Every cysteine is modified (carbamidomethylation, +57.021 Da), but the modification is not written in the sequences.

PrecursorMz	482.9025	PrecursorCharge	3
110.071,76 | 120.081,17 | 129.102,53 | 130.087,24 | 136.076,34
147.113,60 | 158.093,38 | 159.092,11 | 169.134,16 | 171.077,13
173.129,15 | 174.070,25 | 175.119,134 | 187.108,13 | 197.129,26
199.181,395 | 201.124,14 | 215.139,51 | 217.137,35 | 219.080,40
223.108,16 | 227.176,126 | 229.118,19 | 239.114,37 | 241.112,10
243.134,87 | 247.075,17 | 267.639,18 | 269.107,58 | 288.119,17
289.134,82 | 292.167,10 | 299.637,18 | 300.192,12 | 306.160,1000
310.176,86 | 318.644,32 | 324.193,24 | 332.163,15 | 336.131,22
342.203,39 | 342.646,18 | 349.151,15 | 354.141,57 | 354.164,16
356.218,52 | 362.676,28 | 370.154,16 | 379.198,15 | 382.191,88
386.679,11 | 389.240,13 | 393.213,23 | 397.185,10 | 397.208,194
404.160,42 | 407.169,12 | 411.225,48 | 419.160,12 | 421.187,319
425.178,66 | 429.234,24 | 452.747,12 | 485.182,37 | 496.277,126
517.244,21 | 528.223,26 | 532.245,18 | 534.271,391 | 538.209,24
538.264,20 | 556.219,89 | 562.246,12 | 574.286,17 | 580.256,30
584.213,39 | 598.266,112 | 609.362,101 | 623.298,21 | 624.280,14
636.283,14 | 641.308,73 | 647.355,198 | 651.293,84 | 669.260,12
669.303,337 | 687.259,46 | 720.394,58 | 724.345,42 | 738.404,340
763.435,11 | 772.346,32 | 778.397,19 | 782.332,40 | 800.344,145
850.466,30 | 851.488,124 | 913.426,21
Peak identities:
175.119: y(1) +R
306.160: y(2) +M
421.187: y(3) +D
534.271: y(4) +I
267.639: y(4)²⁺
647.355: y(5) +I
778.397: y(6) +M
382.191: b(3) +IMH
598.266: b(5) +TD
299.637: b(5)²⁺
669.303: b(6) +A
800.344: b(7) +M
913.426: b(8) +I
158.093: y(1)-NH3
289.134: y(2)-NH3
404.160: y(3)-NH3
517.244: y(4)-NH3
580.256: b(5)-H2O
651.293: b(6)-H2O
782.332: b(7)-H2O
217.137: a(2)
641.308: a(6)
772.346: a(7)
199.181: II-CO internal
201.124: ID-CO internal
219.080: DM-CO internal
227.176: II internal
229.118: ID internal
239.114: HT internal
241.112: MH-CO internal
247.075: DM internal
269.107: MH internal
288.119: TDA internal
336.131: HTD-H2O internal
342.203: IID internal
354.141: HTD internal
370.154: MHT internal
419.160: TDAM internal
425.178: HTDA internal
485.182: MHTD internal
110.071: imm H
Best match: IMHTDAMIIDMR [0.99]
Mods: none
Chemical formula: C60H103N17O18S3
Mass error: +1.9 ppm
Intensity explained: 65%
Backbone bonds with an ion: 8 of 11
Taxon: Homo sapiens
Observed mass: 1445.686 Da

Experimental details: In terms of species, the sample is from Homo sapiens. Sample conditions: clinical group: histologically normal; time: adult; material: retina; extract: SDS-PAGE gel protein fractionation; method: gel fractionation, LTQ Orbitrap Elite; fraction: 05. The peptides result from digestion with trypsin. MS2 fragmentation method: HCD.